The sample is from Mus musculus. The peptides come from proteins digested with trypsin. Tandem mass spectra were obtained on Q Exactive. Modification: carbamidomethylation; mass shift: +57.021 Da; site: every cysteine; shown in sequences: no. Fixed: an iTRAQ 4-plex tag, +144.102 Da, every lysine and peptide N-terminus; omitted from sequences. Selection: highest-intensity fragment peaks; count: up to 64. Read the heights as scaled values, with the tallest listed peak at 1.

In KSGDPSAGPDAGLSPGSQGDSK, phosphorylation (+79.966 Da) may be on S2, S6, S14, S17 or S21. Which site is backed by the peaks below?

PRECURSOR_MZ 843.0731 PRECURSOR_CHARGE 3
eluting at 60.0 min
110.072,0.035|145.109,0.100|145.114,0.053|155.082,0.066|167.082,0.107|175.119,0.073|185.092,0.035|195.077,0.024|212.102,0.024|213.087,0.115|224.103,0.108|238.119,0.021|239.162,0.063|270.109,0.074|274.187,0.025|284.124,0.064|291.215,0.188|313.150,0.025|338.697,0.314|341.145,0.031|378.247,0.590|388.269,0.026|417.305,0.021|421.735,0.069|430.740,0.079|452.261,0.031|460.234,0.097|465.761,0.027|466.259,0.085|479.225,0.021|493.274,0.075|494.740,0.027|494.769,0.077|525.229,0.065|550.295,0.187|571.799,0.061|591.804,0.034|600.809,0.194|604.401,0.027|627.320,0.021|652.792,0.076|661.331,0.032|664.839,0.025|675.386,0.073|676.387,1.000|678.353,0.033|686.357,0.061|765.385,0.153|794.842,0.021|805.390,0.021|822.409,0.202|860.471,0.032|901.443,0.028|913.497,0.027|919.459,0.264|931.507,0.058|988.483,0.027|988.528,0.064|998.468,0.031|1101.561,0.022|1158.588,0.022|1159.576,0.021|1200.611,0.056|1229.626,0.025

The location is S14: KSGDPSAGPDAGLS[Phospho]PGSQGDSK. Modification at S14 explains y6 at 765.385, y7 at 822.409 and y8 at 919.459; modification at S17 does not. A modification at S14 accounts for y2 at 378.247, y7 at 822.409 and y8 at 919.459, whereas one at S21 does not. b6^2+ at 430.740, b7^2+ at 466.259 and b10^2+ at 600.809: consistent with S14, not with S6.

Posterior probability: 99%
Matched peaks: 145.11 is cleaved tag, 155.08 is internal-GP, 167.08 is internal-PS-18, 185.09 is internal-PS, 213.09 is internal-DP, 270.11 is internal-GDP, 274.19 is y1-17, 284.12 is internal-PDA, 291.22 is y1, 313.15 is internal-PSAG, 338.70 is b4^2+, 341.15 is internal-AGPD, 378.25 is y2, 417.31 is b1, 421.74 is b6-18^2+, 430.74 is b6^2+, 460.23 is y8^2+, 466.26 is b7^2+, 493.27 is y3, 494.74 is y9-98^2+, 494.77 is b8^2+, 525.23 is internal-PSAGPD, 550.30 is y4, 591.80 is b10-18^2+, 600.81 is b10^2+, 627.32 is b11-18^2+, 661.33 is y5-17, 664.84 is b12^2+, 676.39 is b4, 678.35 is y5, 765.39 is y6, 822.41 is y7, 860.47 is b6, 901.44 is y8-18, 913.50 is b7-18, 919.46 is y8, 931.51 is b7, 988.48 is y9-98, 988.53 is b8, 1101.56 is y10-98, 1158.59 is y11-98, 1200.61 is b10, 1229.63 is y12-98